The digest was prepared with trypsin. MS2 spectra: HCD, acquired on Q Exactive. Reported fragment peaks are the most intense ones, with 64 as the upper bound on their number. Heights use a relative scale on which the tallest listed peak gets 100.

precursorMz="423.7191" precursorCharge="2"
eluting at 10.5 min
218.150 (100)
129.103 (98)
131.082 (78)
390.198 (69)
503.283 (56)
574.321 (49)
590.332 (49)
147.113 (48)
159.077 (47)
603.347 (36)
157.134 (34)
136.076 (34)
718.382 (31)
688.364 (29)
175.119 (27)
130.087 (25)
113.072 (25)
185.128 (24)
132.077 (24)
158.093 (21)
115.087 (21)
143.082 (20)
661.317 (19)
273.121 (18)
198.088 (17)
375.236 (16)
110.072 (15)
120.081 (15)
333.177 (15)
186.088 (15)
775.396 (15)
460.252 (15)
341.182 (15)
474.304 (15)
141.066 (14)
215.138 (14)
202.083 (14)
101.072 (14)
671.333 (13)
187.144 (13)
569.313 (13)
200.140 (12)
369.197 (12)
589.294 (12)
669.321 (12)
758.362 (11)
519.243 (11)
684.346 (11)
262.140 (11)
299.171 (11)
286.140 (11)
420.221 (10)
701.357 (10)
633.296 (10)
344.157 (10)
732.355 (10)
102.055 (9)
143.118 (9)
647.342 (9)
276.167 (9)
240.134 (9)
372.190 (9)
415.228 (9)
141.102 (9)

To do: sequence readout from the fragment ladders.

Charge 2+ and m/z 423.7191 put the neutral mass of the precursor at 845.424 Da.

Reading the y ions from the C-terminus, with water plus a proton (19.018) as the start:
y1 147.113: +128.095 = K
y2 218.150: +71.037 = A
y3 333.177: +115.027 = D
y4 390.198: +57.021 = G
y5 503.283: +113.085 = L/I
y6 574.321: +71.038 = A
y7 688.364: +114.043 = N
y8 775.396: +87.032 = S
Taking the last y ion from MH+ leaves 71.03 = A

b ladder from the N-terminus, baseline proton = 1.007:
b2 159.077: +158.070 = a gap that may be A + S, or G + T (this step gives no order)
b3 273.121: +114.044 = N
b4 344.157: +71.036 = A

The matched peptide is ASNALGDAK, calculated mass 845.424 Da. Note that the steps do not separate L from I.

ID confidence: confident, 99%
Peak identities: y2 at 218.150; y1-H2O at 129.103; a2 at 131.082; y4 at 390.198; y5 at 503.283; y6 at 574.321; y1 at 147.113; b2 at 159.077; int. AL-CO at 157.134; y7 at 688.364; y1-NH3 at 130.087; int. AL at 185.128; int. NA-CO at 158.093; b3 at 273.121; y3 at 333.177; int. NA at 186.088; y8 at 775.396; b2-H2O at 141.066; int. SN at 202.083; y7-NH3 at 671.333; y2-H2O at 200.140; y8-NH3 at 758.362; int. NAL at 299.171; int. LGD at 286.140; b4 at 344.157; y4-H2O at 372.190